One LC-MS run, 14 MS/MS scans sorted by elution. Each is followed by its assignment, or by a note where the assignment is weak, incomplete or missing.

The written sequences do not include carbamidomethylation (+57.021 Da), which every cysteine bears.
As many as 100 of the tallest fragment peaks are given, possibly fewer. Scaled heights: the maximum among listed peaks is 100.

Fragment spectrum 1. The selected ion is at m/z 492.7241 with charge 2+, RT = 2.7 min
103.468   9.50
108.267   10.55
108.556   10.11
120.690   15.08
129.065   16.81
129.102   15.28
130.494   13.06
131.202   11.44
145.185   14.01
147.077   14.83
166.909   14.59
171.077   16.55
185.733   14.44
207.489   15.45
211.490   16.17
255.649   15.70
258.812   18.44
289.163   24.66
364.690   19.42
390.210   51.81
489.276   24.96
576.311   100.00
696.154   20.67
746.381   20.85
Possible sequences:
* SSSM[Oxidation]SVTGGR - 90%
Bond coverage: 4 of 9; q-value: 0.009
Assignments: 147.077 = a2 | 289.163 = y3 | 390.210 = y4 | 489.276 = y5 | 576.311 = y6 | 746.381 = y8-CH4SO

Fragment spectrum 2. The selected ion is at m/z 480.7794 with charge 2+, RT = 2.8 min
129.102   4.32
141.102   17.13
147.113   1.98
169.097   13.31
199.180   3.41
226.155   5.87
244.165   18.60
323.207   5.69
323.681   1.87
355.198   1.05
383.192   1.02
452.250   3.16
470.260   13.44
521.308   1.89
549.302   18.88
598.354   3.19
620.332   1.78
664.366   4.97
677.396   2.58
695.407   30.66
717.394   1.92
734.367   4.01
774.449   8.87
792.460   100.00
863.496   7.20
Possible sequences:
* AKPPPEPPK - 70%
* APKPPEPPK - 25%
Assignments under the best match: 129.102 = y1-H2O | 147.113 = y1 | 226.155 = y2-H2O | 244.165 = y2 | 323.207 = y3-H2O | 323.681 = y6-H2O^2 | 452.250 = y4-H2O | 470.260 = y4 | 549.302 = y5-H2O | 664.366 = y6 | 717.394 = b7
Probably co-isolated: PAPPKPEPK/2 at m/z 480.78, with 169.097 = b2 | 598.354 = y5 | 695.407 = y6 | 792.460 = y7 | 863.496 = y8

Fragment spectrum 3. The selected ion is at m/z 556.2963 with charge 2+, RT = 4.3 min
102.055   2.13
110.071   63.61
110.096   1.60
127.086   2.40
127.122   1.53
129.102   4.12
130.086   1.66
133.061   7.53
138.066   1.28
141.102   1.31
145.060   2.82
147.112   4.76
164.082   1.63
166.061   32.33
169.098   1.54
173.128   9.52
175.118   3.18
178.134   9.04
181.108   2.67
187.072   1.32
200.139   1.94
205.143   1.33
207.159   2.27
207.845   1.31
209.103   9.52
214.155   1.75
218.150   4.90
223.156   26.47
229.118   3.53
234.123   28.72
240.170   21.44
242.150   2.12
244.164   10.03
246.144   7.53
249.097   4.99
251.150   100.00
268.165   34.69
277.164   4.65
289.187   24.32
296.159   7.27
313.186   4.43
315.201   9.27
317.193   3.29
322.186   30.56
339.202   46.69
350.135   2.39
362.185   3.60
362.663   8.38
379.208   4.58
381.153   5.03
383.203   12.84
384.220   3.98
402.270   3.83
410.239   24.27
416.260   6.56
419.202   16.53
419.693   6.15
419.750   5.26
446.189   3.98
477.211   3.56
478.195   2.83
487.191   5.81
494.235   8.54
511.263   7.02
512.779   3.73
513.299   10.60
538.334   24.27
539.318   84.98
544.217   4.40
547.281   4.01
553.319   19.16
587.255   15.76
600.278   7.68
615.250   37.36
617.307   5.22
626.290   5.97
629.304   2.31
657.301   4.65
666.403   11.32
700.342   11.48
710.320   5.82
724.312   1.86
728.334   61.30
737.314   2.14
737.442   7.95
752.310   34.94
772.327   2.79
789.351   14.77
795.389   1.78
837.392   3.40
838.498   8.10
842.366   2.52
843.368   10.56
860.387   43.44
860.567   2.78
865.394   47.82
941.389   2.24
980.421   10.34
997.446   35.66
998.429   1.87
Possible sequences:
* SGETALHVAAR - 90%
Bond coverage: 9 of 10; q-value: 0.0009
Assignments: 102.055 = imm. E | 110.071 = imm. H | 145.060 = b2 | 175.118 = y1 | 277.164 = y5^2 | 317.193 = y3 | 416.260 = y4 | 419.750 = y8^2 | 446.189 = b5 | 512.779 = y10^2 | 547.281 = parent-H2O^2 | 553.319 = y5 | 666.403 = y6 | 737.442 = y7 | 795.389 = b8 | 838.498 = y8

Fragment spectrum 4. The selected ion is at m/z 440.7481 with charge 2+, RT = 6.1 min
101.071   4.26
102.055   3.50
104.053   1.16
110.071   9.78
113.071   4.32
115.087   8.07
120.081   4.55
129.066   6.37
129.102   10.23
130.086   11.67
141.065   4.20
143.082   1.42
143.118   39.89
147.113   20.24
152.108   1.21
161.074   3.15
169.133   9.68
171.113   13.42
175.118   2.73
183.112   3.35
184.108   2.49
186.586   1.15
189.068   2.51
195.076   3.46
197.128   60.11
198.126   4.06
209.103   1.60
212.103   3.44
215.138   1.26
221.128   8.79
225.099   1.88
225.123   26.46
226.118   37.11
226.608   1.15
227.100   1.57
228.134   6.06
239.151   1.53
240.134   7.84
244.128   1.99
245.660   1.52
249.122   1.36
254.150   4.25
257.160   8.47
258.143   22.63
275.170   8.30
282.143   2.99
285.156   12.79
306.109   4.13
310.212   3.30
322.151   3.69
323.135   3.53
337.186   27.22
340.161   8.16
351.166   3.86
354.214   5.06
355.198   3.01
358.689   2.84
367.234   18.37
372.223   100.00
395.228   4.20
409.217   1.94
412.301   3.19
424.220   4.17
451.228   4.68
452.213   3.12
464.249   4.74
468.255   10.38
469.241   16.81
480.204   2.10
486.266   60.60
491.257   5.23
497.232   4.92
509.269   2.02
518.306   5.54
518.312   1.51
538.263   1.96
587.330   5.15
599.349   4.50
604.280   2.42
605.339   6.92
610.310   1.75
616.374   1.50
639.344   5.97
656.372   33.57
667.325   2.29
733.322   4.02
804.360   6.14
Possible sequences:
* [Gln->pyro-Glu]-QLIGPGGQK - 80%
* [Gln->pyro-Glu]-QLGIPGGQK - 10%
Assignments under the best match: 101.071 = imm. Q | 129.102 = y1-H2O | 130.086 = y1-NH3 | 147.113 = y1 | 197.128 = a2 | 212.103 = int GPG | 225.123 = b2 | 257.160 = y2-H2O | 258.143 = y2-NH3 | 275.170 = y2 | 310.212 = a3 | 340.161 = int PGGQ | 367.234 = a4 | 395.228 = b4 | 469.241 = y5-NH3 | 486.266 = y5 | 639.344 = y7-NH3 | 656.372 = y7

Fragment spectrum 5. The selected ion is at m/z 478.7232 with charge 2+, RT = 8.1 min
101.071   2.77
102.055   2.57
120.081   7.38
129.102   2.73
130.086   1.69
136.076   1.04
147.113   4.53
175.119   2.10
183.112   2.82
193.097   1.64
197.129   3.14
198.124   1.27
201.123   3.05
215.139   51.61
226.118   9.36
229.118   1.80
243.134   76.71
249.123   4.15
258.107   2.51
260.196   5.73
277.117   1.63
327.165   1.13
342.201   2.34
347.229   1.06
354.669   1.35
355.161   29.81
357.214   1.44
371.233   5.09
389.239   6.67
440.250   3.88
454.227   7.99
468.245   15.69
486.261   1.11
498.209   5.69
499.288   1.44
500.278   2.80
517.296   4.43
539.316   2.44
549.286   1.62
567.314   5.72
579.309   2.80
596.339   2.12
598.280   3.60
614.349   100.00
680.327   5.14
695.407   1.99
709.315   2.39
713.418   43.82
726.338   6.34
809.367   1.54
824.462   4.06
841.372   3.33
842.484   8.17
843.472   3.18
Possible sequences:
* FEMSDSLK - 90%
Bond coverage: 6 of 7; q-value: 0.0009
Assignments: 102.055 = imm. E | 120.081 = imm. F | 129.102 = y1-H2O | 130.086 = y1-NH3 | 147.113 = y1 | 249.123 = a2 | 260.196 = y2 | 277.117 = b2 | 347.229 = y3 | 549.286 = y5 | 680.327 = y6 | 809.367 = y7

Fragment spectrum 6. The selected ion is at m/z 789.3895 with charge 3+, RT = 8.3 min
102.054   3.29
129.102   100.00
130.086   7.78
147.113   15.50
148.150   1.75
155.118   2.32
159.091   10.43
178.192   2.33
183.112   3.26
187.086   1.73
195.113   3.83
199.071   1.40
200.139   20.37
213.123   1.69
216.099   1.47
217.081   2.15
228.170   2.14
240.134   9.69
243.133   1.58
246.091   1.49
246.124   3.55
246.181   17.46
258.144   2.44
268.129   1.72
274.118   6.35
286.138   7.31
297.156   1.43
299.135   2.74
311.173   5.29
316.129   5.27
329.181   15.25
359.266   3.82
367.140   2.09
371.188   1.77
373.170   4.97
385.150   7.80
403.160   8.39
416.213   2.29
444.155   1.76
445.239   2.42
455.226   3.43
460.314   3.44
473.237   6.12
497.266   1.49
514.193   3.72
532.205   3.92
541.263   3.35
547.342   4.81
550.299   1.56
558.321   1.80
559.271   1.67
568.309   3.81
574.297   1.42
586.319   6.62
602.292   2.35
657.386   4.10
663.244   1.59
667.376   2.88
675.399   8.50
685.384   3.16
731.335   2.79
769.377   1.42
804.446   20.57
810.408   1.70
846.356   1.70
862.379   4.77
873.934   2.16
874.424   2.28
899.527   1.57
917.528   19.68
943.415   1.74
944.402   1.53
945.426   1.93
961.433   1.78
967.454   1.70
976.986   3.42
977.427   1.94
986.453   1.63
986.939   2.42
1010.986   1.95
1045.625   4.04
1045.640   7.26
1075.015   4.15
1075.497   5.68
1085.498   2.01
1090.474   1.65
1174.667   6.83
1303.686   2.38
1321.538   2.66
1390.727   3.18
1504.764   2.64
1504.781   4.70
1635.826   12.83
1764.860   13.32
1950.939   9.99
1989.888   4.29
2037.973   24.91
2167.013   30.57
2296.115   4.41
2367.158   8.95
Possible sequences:
* AKESWEMNSEEKLEQSTIVK - 99%
Bond coverage: 17 of 19; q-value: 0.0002
Assignments: 102.054 = imm. E | 129.102 = y1-H2O | 130.086 = y1-NH3 | 147.113 = y1 | 159.091 = imm. W | 183.112 = b2-NH3 | 199.071 = int ES-H2O | 200.139 = b2 | 216.099 = int QS | 217.081 = int ES | 228.170 = y2-H2O | 240.134 = int KE-H2O | 243.133 = int LE | 246.091 = int MN | 246.124 = int SW-CO | 246.181 = y2 | 258.144 = int KE | 274.118 = int SW | 311.173 = b3-H2O | 316.129 = int WE | 329.181 = b3 | 359.266 = y3 | 385.150 = int ESW-H2O | 403.160 = int ESW | 416.213 = b4 | 460.314 = y4 | 532.205 = int ESWE | 547.342 = y5 | 574.297 = a5 | 602.292 = b5 | 657.386 = y6-H2O | 675.399 = y6 | 731.335 = b6 | 804.446 = y7 | 862.379 = b7 | 873.934 = y15-H2O^2 | 874.424 = y15-NH3^2 | 899.527 = y8-H2O | 917.528 = y8 | 967.454 = y16-NH3^2 | 1010.986 = y17-NH3^2 | 1045.625 = y9 | 1075.015 = y18-H2O^2 | 1075.497 = y18-NH3^2 | 1174.667 = y10 | 1321.538 = b11 | 1390.727 = y12 | 1504.781 = y13 | 1635.826 = y14 | 1764.860 = y15 | 1950.939 = y16 | 1989.888 = b17-H2O | 2037.973 = y17 | 2167.013 = y18

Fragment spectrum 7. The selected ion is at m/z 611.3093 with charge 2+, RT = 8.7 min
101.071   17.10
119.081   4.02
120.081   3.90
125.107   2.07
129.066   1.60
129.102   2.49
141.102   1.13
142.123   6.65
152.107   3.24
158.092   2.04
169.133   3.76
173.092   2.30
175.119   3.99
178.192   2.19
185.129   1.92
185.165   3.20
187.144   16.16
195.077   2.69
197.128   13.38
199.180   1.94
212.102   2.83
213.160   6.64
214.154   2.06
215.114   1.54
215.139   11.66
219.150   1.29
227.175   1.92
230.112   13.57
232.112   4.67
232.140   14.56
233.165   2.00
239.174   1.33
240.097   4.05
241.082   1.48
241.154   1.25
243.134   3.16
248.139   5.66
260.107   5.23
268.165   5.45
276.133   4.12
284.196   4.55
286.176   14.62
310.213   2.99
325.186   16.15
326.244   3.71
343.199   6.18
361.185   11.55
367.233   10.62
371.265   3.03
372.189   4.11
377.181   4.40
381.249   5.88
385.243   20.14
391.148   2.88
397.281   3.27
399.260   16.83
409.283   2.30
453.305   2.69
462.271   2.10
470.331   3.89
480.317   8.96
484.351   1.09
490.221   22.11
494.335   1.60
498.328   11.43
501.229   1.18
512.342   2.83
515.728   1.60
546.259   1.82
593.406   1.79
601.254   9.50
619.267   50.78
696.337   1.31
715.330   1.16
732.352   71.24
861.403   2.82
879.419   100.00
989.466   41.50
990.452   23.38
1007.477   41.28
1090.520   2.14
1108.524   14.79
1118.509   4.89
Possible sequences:
* LTQFLEEEGR - 99%
Bond coverage: 9 of 9; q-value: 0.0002
Assignments: 101.071 = imm. Q | 120.081 = imm. F | 158.092 = y1-NH3 | 175.119 = y1 | 187.144 = a2 | 197.128 = b2-H2O | 212.102 = int TQ-H2O | 215.114 = y2-NH3 | 215.139 = b2 | 230.112 = int TQ | 232.140 = y2 | 243.134 = int LE | 248.139 = int QF-CO | 276.133 = int QF | 325.186 = b3-H2O | 343.199 = b3 | 361.185 = y3 | 377.181 = int TQF | 490.221 = y4 | 601.254 = y5-H2O | 619.267 = y5 | 715.330 = y6-NH3 | 732.352 = y6 | 861.403 = y7-H2O | 879.419 = y7 | 989.466 = y8-H2O | 990.452 = y8-NH3 | 1007.477 = y8 | 1090.520 = y9-H2O | 1108.524 = y9

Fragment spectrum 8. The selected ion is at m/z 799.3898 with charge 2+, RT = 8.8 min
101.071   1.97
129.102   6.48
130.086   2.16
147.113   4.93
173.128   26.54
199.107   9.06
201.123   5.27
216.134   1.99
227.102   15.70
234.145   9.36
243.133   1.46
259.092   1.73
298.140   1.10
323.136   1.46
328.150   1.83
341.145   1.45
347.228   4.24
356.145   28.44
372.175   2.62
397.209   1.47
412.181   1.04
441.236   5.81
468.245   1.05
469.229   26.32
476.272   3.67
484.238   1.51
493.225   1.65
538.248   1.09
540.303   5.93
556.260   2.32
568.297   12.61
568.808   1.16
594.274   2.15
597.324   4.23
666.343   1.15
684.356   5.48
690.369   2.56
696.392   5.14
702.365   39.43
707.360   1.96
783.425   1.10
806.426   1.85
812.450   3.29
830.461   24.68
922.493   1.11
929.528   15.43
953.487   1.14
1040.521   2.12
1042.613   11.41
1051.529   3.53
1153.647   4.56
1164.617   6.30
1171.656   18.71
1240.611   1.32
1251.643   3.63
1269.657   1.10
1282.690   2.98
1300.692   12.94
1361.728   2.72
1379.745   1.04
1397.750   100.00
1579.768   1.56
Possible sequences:
* QTQAESFVLTSSDGK - 90%
Bond coverage: 8 of 14; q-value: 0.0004
Assignments: 101.071 = a1 | 129.102 = y1-H2O | 130.086 = y1-NH3 | 147.113 = y1 | 341.145 = b3-NH3 | 412.181 = b4-NH3 | 468.245 = y9-H2O^2 | 493.225 = y5 | 594.274 = y6 | 707.360 = y7 | 806.426 = y8 | 953.487 = y9 | 1040.521 = y10 | 1240.611 = y12

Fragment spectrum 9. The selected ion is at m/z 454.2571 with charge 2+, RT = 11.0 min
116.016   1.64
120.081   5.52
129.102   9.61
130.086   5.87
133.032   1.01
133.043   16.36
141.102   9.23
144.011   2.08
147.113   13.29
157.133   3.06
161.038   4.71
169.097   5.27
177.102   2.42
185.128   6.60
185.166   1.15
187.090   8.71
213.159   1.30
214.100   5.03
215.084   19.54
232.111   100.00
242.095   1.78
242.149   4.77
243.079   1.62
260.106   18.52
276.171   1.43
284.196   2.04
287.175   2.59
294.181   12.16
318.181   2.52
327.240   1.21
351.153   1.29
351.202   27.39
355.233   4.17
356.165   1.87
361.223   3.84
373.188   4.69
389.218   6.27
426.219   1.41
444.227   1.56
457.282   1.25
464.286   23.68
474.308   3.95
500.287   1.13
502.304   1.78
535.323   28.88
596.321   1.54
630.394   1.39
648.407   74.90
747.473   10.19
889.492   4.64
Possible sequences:
* CVLALGFK - 99%
Bond coverage: 7 of 7; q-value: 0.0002
Assignments: 120.081 = imm. F | 129.102 = y1-H2O | 130.086 = y1-NH3 | 133.043 = a1 | 147.113 = y1 | 157.133 = int LA-CO | 185.128 = int LA | 185.166 = int VL-CO | 213.159 = int VL | 232.111 = a2 | 242.095 = b2-H2O | 242.149 = int ALG | 260.106 = b2 | 276.171 = y2-H2O | 284.196 = int VLA | 294.181 = y2 | 318.181 = int LGF | 351.202 = y3 | 355.233 = int LALG | 373.188 = b3 | 389.218 = int ALGF | 426.219 = b4-H2O | 444.227 = b4 | 464.286 = y4 | 535.323 = y5 | 596.321 = b6-H2O | 648.407 = y6 | 747.473 = y7

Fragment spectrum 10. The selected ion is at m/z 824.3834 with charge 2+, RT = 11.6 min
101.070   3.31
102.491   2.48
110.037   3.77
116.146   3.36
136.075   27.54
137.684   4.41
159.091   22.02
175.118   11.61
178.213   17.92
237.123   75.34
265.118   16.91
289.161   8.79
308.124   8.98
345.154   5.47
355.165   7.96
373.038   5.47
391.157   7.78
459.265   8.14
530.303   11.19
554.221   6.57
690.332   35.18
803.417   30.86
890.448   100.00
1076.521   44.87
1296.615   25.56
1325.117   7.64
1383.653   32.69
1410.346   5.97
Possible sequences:
* TYSGYWSLCAAVNR - 99%
Bond coverage: 10 of 13; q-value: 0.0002
Assignments: 136.075 = imm. Y | 159.091 = imm. W | 175.118 = y1 | 237.123 = a2 | 265.118 = b2 | 289.161 = y2 | 308.124 = int YSG | 391.157 = b4-H2O | 459.265 = y4 | 530.303 = y5 | 554.221 = b5-H2O | 690.332 = y6 | 803.417 = y7 | 890.448 = y8 | 1076.521 = y9 | 1296.615 = y11 | 1383.653 = y12

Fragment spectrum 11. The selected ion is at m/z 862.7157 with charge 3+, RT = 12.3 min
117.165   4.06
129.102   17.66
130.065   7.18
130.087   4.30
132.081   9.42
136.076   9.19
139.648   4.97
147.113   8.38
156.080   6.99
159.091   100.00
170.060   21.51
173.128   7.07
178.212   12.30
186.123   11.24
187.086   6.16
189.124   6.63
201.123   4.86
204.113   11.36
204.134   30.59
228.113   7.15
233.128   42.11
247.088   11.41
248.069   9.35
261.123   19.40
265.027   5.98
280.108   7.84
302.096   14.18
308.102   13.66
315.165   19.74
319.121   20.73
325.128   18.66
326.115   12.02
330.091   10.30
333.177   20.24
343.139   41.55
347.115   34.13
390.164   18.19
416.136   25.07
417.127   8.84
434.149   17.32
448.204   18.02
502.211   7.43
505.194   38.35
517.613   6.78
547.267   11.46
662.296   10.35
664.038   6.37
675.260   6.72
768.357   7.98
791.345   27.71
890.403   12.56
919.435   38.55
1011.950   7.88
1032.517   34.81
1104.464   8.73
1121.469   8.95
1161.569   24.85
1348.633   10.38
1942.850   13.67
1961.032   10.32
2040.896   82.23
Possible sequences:
* WCSLPYEDSTWELKEDVDEGK - 99%
Bond coverage: 15 of 20; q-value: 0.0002
Assignments: 129.102 = y1-H2O | 130.087 = y1-NH3 | 136.076 = imm. Y | 147.113 = y1 | 159.091 = imm. W | 173.128 = int SL-CO | 186.123 = y2-H2O | 201.123 = int SL | 204.134 = y2 | 233.128 = int PY-CO | 248.069 = int CS | 261.123 = int PY | 302.096 = int DEG | 315.165 = y3-H2O | 319.121 = a2 | 333.177 = y3 | 347.115 = b2 | 390.164 = int PYE | 416.136 = b3-H2O | 434.149 = b3 | 448.204 = y4 | 505.194 = int PYED | 547.267 = y5 | 662.296 = y6 | 768.357 = y13^2 | 791.345 = y7 | 890.403 = y15^2 | 919.435 = y8 | 1011.950 = y17-NH3^2 | 1032.517 = y9 | 1161.569 = y10 | 1942.850 = y16

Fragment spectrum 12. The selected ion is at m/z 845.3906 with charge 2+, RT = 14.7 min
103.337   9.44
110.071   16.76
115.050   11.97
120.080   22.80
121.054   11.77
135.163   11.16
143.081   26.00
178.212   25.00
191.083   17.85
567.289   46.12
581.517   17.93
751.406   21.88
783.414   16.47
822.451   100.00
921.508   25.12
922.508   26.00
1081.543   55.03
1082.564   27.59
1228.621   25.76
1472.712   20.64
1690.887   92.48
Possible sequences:
* SMGGEFCVAAIFGTSR - 90%
Bond coverage: 6 of 15; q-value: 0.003
Assignments: 115.050 = int GG | 120.080 = imm. F | 143.081 = int AA | 191.083 = a2 | 567.289 = y5 | 751.406 = y7 | 822.451 = y8 | 921.508 = y9 | 922.508 = y9 13C | 1081.543 = y10 | 1228.621 = y11

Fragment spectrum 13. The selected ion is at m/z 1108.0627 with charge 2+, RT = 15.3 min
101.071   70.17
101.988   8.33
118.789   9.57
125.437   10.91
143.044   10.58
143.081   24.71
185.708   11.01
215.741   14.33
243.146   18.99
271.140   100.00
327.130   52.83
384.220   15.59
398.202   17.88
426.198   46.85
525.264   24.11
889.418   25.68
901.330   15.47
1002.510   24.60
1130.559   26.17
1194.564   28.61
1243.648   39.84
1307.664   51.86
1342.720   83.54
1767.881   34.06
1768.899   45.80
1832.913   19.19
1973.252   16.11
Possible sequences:
* AAQLPNDVVLQIM[Oxidation]ELCGATR - 90%
Bond coverage: 5 of 19; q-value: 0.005
Assignments: 101.071 = imm. Q | 143.081 = b2 | 243.146 = a3 | 271.140 = b3 | 327.130 = int PND | 384.220 = b4 | 426.198 = int PNDV | 525.264 = int PNDVV | 889.418 = y8-CH4SO | 1002.510 = y9-CH4SO | 1130.559 = y10-CH4SO | 1194.564 = y10 | 1243.648 = y11-CH4SO | 1307.664 = y11 | 1342.720 = y12-CH4SO

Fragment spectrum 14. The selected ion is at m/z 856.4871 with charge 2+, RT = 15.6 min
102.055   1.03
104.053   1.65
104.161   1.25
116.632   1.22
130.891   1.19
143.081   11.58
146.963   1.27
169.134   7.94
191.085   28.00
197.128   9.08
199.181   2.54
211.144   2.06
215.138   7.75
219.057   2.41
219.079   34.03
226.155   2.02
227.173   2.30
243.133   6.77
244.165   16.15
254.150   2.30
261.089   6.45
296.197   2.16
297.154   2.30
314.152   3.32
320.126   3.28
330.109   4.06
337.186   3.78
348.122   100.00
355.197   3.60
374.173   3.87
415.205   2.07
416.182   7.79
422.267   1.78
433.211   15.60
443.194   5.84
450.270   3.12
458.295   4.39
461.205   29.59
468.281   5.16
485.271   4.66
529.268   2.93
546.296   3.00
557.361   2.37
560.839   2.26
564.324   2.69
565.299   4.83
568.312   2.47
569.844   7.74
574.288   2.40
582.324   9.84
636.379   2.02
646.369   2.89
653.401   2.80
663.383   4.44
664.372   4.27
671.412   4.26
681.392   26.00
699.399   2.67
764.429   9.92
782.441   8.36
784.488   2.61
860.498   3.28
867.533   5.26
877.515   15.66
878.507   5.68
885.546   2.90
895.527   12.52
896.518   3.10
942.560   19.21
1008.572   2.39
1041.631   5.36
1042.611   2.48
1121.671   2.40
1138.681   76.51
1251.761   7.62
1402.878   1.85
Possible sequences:
* SMEILPVGTLNVTLPK - 99%
Bond coverage: 12 of 15; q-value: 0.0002
Assignments: 102.055 = imm. E | 104.053 = imm. M | 169.134 = int PV-CO | 191.085 = a2 | 197.128 = int PV | 199.181 = int IL-CO | 211.144 = int LP | 215.138 = int TL | 219.079 = b2 | 226.155 = y2-H2O | 227.173 = int IL | 243.133 = int EI | 244.165 = y2 | 254.150 = int PVG | 261.089 = int ME | 320.126 = a3 | 330.109 = b3-H2O | 348.122 = b3 | 355.197 = int PVGT | 374.173 = int MEI | 433.211 = a4 | 443.194 = b4-H2O | 458.295 = y4 | 461.205 = b4 | 468.281 = int PVGTL | 546.296 = a5 | 557.361 = y5 | 560.839 = y11-H2O^2 | 569.844 = y11^2 | 574.288 = b5 | 582.324 = int PVGTLN | 653.401 = y6-H2O | 671.412 = y6 | 784.488 = y7 | 867.533 = y8-H2O | 885.546 = y8 | 942.560 = y9 | 1041.631 = y10 | 1138.681 = y11 | 1251.761 = y12

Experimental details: Proteins were digested with trypsin. Instrument for these spectra: Orbitrap Fusion Lumos.